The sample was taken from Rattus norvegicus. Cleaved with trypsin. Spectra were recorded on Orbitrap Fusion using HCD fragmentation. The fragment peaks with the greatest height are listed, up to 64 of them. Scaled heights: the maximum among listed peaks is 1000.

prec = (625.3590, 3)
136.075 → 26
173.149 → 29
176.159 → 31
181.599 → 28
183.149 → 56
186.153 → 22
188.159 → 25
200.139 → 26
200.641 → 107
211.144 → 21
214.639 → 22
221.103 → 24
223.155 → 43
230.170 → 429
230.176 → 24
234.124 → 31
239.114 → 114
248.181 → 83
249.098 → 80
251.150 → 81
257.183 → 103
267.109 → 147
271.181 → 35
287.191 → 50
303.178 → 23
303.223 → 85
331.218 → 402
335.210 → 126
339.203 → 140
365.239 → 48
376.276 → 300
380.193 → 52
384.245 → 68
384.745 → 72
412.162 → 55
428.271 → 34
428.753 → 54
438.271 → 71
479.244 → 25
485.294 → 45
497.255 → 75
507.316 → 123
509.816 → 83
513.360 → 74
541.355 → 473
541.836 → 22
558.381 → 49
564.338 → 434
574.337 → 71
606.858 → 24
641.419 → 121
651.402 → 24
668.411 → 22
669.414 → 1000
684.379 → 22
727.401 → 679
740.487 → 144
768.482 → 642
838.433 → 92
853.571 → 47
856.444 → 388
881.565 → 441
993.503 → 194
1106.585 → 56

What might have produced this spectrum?
(tmt)-TPIQVLHEYGMK(tmt) [secure, 99%]

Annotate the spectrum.
376.276 y1, 507.316 y2, 564.338 y3, 727.401 y4, 856.444 y5, 993.503 y6, 497.255 y6^2, 1106.585 y7, 331.218 b1, 428.271 b2, 541.355 b3, 669.414 b4, 768.482 b5, 881.565 b6, 509.816 b7^2, 574.337 b8^2, 684.379 b10^2, 838.433 y5-H2O, 651.402 b4-H2O, 303.223 a1, 513.360 a3, 641.419 a4, 740.487 a5, 853.571 a6, 183.149 int(PI-CO), 211.144 int(PI), 223.155 int(LH-CO), 239.114 int(HE-CO), 249.098 int(HE-H2O), 251.150 int(LH), 267.109 int(HE), 339.203 int(PIQ), 380.193 int(LHE), 438.271 int(PIQV), 136.075 imm. Y, 230.170 tag ion

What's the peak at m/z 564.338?
Peak at m/z 564.338, assigned y3: the last 3 residues (GMK), charge 1+.

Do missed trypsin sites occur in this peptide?
No missed cleavages.

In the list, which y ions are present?
y1, y2, y3, y4, y5, y6 and y7.

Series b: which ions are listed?
b1, b2, b3, b4, b5, b6, b7, b8 and b10.